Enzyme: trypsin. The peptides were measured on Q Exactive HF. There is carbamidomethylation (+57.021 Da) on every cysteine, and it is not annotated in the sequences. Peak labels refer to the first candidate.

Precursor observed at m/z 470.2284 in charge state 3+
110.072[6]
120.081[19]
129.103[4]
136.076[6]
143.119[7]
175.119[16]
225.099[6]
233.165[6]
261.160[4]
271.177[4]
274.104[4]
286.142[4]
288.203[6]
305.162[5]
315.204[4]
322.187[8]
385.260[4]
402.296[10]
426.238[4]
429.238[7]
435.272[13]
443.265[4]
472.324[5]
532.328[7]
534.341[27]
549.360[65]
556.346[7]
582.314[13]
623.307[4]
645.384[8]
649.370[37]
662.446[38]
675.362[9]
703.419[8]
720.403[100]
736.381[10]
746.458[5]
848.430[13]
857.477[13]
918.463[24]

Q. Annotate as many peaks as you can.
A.
m/z 110.072: immonium H
m/z 120.081: immonium F
m/z 175.119: y1
m/z 225.099: internal-SH
m/z 233.165: internal-LF-CO
m/z 261.160: internal-LF
m/z 286.142: internal-ADV
m/z 305.162: y2-NH3
m/z 322.187: y2
m/z 429.238: y7++
m/z 435.272: y3
m/z 534.341: y4
m/z 649.370: y5
m/z 720.403: y6
m/z 857.477: y7

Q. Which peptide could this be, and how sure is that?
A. EGMFSHADVLFR (99%)

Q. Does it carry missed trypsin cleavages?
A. It has none.